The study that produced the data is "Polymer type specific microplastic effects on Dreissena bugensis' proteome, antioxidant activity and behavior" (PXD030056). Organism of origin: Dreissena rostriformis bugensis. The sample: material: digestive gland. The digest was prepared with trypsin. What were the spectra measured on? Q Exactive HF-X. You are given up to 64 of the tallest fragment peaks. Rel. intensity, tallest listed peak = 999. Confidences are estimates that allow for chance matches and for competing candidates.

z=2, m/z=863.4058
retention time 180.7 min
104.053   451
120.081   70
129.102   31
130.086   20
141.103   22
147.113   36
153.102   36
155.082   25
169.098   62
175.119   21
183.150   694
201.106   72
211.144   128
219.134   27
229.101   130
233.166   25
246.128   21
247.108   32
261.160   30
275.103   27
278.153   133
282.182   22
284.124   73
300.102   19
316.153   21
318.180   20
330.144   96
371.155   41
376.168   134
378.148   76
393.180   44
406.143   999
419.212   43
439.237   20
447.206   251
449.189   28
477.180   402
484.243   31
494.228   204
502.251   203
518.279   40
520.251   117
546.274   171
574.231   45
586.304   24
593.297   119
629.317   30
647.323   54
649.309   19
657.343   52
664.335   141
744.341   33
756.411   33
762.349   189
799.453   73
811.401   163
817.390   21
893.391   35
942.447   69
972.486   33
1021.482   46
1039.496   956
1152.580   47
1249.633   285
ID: [-17.0265]-QYMAPLPMFAVTDMK (prob. 0.99)
Mods: cyclisation to pyroglutamate on the N-terminus
Chemical formula: C79H120N16O21S3
Calculated monoisotopic mass: 1724.7976 Da
Precursor error: -0.3 ppm
Intensity explained: 84%
Backbone bonds with an ion: 13 of 14
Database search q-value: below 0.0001
Protein: alpha-mannosidase (DPMN_035724, A0A9D4M9P2)
Residues: 1169-1183
Marked peaks: imm(M) (104.053), imm(F) (120.081), y1-18 (129.102), y1-17 (130.086), int. AP-28 (141.103), y1 (147.113), int. AP (169.098), int. PL-28 (183.150), int. PM-28 (201.106), int. PL (211.144), int. PM (229.101), a2 (247.108), b2 (275.103), y2 (278.153), int. APL (282.182), int. VTD (316.153), int. FAV (318.180), int. PMF (376.168), a3 (378.148), y3 (393.180), b3 (406.143), int. PLPM (439.237), int. PMFA (447.206), a4 (449.189), b4 (477.180), y4 (494.228), y9^2+ (520.251), int. PMFAV (546.274), b5 (574.231), int. PLPMF (586.304), y5 (593.297), int. PMFAVT (647.323), int. PLPMFA (657.343), y6 (664.335), y7 (811.401), y8 (942.447), y9-18 (1021.482), y9 (1039.496), y10 (1152.580), y11 (1249.633)